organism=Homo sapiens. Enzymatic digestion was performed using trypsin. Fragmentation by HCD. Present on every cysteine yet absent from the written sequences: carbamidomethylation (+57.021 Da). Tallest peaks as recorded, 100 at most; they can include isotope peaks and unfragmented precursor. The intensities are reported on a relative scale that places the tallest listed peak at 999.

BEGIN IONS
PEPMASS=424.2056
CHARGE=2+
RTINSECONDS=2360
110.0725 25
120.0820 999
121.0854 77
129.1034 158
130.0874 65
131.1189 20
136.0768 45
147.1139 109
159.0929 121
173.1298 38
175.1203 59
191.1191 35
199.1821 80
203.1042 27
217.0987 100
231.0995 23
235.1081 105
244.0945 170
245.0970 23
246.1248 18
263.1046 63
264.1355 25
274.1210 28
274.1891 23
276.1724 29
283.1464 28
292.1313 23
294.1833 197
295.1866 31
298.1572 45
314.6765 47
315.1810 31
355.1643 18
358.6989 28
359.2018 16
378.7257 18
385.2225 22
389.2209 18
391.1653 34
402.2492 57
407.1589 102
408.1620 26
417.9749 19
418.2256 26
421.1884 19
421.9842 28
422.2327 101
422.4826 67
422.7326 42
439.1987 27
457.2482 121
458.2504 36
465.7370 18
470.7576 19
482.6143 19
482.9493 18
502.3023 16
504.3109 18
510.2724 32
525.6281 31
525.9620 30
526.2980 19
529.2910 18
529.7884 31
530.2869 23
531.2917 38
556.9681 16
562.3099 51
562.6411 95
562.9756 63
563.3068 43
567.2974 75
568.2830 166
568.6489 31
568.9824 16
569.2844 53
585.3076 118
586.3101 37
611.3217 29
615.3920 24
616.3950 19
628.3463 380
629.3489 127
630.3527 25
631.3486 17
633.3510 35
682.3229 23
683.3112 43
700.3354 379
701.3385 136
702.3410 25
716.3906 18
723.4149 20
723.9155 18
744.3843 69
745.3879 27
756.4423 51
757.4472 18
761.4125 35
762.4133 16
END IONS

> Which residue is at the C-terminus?
Residue: lysine (K).

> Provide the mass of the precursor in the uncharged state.
846.397 Da. Working: subtract the proton mass 1.00728 from the m/z, then multiply by 2.

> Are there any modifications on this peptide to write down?
Yes. Present: deamidation on N2.

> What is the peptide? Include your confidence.
FN[Deamidated]QYFK
Conf.: very strong, 99%

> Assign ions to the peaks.
120.08  imm(F)
121.09  imm(F) M+1
129.10  y1-H2O
130.09  y1-NH3
136.08  imm(Y)
147.11  y1
235.11  a2
244.09  internal N[Deamidated]Q
245.10  internal N[Deamidated]Q M+1
263.10  b2
264.14  internal QY-CO
276.17  y2-H2O
292.13  internal QY
294.18  y2
295.19  y2 M+1
391.17  b3
407.16  internal N[Deamidated]QY
408.16  internal N[Deamidated]QY M+1
439.20  internal QYF
457.25  y3
458.25  y3 M+1
567.30  y4-H2O
568.28  y4-NH3
569.28  y4-NH3 M+1
585.31  y4
586.31  y4 M+1
683.31  y5-NH3
700.34  y5
701.34  y5 M+1
702.34  y5 M+2

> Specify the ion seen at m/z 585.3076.
m/z 585.3076 is labelled y4, which refers to the last 4 residues (QYFK), charge 1+.